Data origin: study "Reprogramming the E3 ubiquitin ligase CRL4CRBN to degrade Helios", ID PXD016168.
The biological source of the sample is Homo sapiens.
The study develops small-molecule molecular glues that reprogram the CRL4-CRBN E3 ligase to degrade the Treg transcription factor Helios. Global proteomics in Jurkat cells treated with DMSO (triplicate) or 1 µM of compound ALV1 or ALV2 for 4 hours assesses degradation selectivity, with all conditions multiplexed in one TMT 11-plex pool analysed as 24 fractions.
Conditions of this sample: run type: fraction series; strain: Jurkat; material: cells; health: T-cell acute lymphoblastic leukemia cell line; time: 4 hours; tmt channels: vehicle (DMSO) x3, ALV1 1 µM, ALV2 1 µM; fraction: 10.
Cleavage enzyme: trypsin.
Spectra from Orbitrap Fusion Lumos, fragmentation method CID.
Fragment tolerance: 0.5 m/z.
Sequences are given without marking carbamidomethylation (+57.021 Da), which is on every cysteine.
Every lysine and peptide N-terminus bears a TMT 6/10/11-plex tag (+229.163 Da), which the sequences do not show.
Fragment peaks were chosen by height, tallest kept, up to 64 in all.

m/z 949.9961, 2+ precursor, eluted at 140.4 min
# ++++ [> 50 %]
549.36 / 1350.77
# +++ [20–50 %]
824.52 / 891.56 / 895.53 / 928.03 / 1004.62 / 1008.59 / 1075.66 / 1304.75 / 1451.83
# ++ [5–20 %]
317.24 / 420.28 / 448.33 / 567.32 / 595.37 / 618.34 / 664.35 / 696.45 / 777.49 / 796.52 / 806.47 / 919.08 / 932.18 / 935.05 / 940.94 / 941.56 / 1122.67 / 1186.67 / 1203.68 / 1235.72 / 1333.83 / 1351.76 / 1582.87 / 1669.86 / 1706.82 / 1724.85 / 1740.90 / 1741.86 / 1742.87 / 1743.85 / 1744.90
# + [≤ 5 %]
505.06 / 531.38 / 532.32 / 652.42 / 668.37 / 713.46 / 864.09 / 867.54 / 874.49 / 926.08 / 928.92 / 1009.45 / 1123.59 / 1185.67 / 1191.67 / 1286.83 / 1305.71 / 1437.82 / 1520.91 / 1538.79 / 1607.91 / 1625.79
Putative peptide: SMFTQALNLDSTSVR
Assignment confidence: very high
Calculated mass: 1897.9771 Da; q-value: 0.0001; Species: Homo sapiens; Measured neutral mass: 1897.978 Da; Order not fixed by the main ion series: none
Identified fragments: 317.24 b1, 420.28 a2, 448.33 b2, 531.38 y5-H2O, 549.36 y5, 567.32 a3, 595.37 b3, 664.35 y6, 668.37 a4, 696.45 b4, 777.49 y7, 796.52 a5, 806.47 b5-H2O, 824.52 b5, 867.54 a6, 874.49 y8-NH3, 891.56 y8, 895.53 b6, 940.94 p-H2O++, 1004.62 y9, 1008.59 b7, 1009.45 b7 M+1, 1075.66 y10, 1122.67 b8, 1123.59 b8 M+1, 1185.67 y11-H2O, 1186.67 y11-NH3, 1203.68 y11, 1235.72 b9, 1286.83 y12-H2O, 1304.75 y12, 1305.71 y12 M+1, 1333.83 b10-NH3, 1350.77 b10, 1351.76 b10 M+1, 1437.82 b11, 1451.83 y13, 1520.91 b12-H2O, 1538.79 b12, 1582.87 y14, 1607.91 b13-H2O, 1625.79 b13, 1706.82 b14-H2O, 1724.85 b14